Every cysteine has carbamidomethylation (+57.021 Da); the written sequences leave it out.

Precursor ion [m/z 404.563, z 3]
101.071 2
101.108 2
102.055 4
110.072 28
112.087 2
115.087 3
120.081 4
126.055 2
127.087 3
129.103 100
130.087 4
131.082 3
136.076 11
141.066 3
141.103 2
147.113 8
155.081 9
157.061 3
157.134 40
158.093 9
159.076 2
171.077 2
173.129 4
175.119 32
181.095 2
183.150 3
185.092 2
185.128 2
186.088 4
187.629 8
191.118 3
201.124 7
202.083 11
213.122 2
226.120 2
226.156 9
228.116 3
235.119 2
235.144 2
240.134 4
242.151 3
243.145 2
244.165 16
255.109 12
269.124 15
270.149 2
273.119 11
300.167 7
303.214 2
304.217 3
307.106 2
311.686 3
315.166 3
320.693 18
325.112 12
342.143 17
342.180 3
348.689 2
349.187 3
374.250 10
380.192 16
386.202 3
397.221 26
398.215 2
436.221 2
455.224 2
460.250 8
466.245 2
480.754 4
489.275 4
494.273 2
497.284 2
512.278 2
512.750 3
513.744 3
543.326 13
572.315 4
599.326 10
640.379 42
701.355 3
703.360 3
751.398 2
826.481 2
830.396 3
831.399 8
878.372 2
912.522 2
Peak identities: 147.113 (y1), 244.165 (y2), 543.326 (y5), 640.379 (y6), 320.693 (y6^2), 826.481 (y8), 201.124 (b2), 315.166 (b3), 386.202 (b4), 129.103 (y1-H2O), 130.087 (y1-NH3), 226.156 (y2-H2O), 235.144 (y4-NH3^2), 497.284 (y10-H2O^2), 455.224 (b5-H2O), 173.129 (a2), 101.108 (immonium K)
Possible identities:
#1 ISNASVPGNKPK 0.99
Modified residues: none | Molecular formula: C52H90N16O17 | Calculated mass: 1210.6670 Da | Matched intensity: 36% | Cleavages seen: 7 of 11 | Protein match: Uncharacterized protein (NCU16742, V5IN02) | Organism: Neurospora crassa | Observed mass: 1210.667 Da | Residues whose order the peaks leave open: I1-S2, S5-V6, G8-K10

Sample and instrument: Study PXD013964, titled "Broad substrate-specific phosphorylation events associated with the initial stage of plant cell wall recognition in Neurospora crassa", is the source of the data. The sample is from Neurospora crassa. Sample details: strain: FGSC 2489; genotype: wild type; medium: Vogel's salts, pre-grown on 2% sucrose; treatment: D-galacturonic acid + L-rhamnose; dose: 1 mM each; time: 2 minute. The digesting enzyme was trypsin. Instrument | Q Exactive.